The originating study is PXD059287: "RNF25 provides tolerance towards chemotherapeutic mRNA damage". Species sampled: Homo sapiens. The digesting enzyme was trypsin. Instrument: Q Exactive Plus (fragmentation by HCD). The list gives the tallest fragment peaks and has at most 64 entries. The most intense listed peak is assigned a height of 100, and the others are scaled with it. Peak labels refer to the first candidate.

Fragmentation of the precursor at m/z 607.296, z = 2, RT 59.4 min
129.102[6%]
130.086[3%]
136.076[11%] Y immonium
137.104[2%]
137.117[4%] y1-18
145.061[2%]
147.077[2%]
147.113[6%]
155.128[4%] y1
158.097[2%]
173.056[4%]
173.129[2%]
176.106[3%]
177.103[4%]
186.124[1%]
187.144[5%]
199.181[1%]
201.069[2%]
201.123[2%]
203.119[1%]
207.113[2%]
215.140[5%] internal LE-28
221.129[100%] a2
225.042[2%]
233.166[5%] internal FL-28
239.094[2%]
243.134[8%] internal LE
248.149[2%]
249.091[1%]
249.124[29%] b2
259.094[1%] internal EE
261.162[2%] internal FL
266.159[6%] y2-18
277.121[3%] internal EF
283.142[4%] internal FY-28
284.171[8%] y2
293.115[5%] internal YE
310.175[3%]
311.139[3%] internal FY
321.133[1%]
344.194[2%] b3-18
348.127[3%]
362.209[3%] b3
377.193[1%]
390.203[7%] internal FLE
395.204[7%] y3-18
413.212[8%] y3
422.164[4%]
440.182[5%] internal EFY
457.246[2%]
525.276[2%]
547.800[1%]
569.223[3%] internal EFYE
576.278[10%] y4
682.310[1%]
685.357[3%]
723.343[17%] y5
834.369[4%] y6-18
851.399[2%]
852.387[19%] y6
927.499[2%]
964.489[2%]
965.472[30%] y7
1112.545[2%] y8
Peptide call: TFLEFYEEK(+8)
Match confidence: 99%
Not ruled out: none
Taxon: Homo sapiens | Order taken from the database: none